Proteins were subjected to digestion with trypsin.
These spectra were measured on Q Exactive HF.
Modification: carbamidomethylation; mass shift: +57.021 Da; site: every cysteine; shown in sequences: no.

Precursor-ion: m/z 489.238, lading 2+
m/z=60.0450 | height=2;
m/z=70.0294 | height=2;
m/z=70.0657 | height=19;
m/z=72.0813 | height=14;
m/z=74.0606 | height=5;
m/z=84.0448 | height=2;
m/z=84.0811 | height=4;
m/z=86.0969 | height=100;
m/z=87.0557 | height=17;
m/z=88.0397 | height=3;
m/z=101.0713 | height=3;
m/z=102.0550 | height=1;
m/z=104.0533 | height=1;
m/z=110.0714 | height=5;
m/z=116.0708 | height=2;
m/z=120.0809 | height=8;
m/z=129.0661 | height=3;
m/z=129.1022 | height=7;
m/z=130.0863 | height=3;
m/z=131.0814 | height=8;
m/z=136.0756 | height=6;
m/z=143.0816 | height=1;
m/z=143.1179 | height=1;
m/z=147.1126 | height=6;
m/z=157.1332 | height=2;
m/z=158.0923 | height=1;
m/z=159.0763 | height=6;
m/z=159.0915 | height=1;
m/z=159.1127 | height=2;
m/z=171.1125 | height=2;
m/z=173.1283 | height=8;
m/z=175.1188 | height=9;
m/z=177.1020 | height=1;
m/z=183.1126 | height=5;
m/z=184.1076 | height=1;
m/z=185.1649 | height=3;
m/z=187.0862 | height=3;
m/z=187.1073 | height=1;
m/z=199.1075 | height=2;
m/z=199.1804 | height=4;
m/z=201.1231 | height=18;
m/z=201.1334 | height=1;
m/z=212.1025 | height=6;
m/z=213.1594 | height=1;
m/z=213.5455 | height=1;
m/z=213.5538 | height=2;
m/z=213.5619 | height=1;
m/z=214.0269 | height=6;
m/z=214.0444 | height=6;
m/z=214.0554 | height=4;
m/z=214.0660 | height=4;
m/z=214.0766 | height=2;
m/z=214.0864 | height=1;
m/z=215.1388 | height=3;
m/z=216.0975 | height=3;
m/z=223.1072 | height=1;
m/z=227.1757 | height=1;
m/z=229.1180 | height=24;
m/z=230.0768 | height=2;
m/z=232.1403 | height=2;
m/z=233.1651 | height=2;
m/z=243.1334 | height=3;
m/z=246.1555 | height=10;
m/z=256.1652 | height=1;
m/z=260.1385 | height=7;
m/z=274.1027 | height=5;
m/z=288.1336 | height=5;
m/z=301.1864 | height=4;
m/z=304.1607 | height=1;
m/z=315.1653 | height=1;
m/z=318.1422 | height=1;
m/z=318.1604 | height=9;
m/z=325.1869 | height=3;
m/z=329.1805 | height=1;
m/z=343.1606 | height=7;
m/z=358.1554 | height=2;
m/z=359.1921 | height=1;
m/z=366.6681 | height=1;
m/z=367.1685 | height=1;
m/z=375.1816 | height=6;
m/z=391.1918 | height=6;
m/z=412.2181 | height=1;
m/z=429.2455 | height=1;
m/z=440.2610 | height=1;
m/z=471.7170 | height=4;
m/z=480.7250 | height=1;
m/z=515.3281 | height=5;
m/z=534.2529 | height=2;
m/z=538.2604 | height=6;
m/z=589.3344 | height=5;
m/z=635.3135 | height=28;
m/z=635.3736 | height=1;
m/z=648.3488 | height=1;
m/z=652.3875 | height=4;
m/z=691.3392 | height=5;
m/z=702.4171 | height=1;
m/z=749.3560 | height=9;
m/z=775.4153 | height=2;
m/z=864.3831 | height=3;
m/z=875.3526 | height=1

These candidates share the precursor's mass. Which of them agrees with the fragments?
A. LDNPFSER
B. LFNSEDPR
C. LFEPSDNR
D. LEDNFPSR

The answer is A. Ion matches (b and y): 11 for A, 2 for B, 2 for C and 4 for D.

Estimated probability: 99%
Peaks accounted for:
mz,ion
60.0450,immonium S
70.0657,immonium P
84.0448,immonium E-H2O
86.0969,immonium L/I
87.0557,immonium N
88.0397,immonium D
102.0550,immonium E
120.0809,immonium F
158.0923,y1-NH3+
175.1188,y1+
184.1076,int NP-CO
201.1231,a2+
212.1025,int NP
229.1180,b2+
230.0768,int DN
304.1607,y2+
315.1653,a3+
318.1604,y5++
343.1606,b3+
366.6681,y6-NH3++
375.1816,y6++
391.1918,y3+
480.7250,precursor-NH3++
538.2604,y4+
635.3135,y5+
749.3560,y6+
864.3831,y7+